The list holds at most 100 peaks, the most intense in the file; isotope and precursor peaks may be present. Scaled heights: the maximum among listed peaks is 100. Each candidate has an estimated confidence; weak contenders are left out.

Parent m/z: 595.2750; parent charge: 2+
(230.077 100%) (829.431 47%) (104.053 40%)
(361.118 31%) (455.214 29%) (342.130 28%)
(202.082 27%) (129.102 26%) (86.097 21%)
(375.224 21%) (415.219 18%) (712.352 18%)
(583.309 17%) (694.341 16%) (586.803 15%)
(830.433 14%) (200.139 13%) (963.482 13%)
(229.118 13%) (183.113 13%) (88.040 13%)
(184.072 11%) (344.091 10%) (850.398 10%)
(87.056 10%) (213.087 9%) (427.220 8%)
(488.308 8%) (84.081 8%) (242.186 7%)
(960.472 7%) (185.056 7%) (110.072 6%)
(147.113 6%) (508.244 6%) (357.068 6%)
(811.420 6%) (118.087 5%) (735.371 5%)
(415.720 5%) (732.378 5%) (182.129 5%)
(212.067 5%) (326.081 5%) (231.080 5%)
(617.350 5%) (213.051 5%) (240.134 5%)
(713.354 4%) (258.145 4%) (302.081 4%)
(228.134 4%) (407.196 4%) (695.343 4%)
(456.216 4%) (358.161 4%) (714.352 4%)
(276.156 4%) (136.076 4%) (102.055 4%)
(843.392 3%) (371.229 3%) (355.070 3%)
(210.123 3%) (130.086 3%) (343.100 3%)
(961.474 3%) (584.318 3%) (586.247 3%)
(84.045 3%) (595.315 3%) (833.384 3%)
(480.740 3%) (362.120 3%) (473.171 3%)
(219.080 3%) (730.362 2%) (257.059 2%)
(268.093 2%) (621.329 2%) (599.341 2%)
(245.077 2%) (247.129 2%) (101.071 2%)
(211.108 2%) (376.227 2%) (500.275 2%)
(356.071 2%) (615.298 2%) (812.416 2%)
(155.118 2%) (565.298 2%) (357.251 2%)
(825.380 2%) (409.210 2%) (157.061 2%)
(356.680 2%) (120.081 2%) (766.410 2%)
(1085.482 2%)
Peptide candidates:
- NDMPDELKEV (almost certain)
PTMs: none; Molecular formula: C49H80N12O20S; Error: +1.8 ppm; Explained intensity: 69%; Cleavages seen: 8 of 9; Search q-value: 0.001; Order not shown by the fragments: N1-D2
Fragment ions: immonium E-H2O (84.045); immonium K-NH3 (84.081); immonium L/I (86.097); a1+ (87.056); immonium D (88.040); immonium E (102.055); immonium M (104.053); y1+ (118.087); a2+ (202.082); b2-H2O+ (212.067); b2-NH3+ (213.051); int. PD (213.087); y2-H2O+ (229.118); b2+ (230.077); b2+ isotope (231.080); int. KE-H2O (240.134); int. LK (242.186); int. DE (245.077); y2+ (247.129); int. KE (258.145); int. PDE (342.130); b3-NH3+ (344.091); int. DEL (358.161); b3+ (361.118); b3+ isotope (362.120); int. ELK (371.229); y3+ (375.224); y3+ isotope (376.227); y7++ (415.219); y7++ isotope (415.720); int. PDEL (455.214); int. PDEL isotope (456.216); int. MPDE (473.171); y8++ (480.740); y4+ (488.308); int. ELKE (500.275); int. PDELK (583.309); y5-H2O+ (599.341); y5+ (617.350); int. PDELKE (712.352); int. PDELKE isotope (713.354); int. PDELKE 2nd isotope (714.352); y6+ (732.378); y7-H2O+ (811.420); y7+ (829.431); y7+ isotope (830.433); y8+ (960.472); y8+ isotope (961.474)

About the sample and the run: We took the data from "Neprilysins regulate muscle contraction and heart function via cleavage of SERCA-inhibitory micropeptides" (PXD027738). The origin of the sample is Drosophila melanogaster. Recorded for this sample: material: third instar larvae; genotype: mef2-Gal4 > UAS-Nep4A::roGFP (muscle overexpression of GFP-tagged Nep4); treatment: bait: Nep4A::roGFP; extract: anti-GFP pull-down, on-bead tryptic digest. Protease for the digest: trypsin. Note that the instrument was Q Exactive.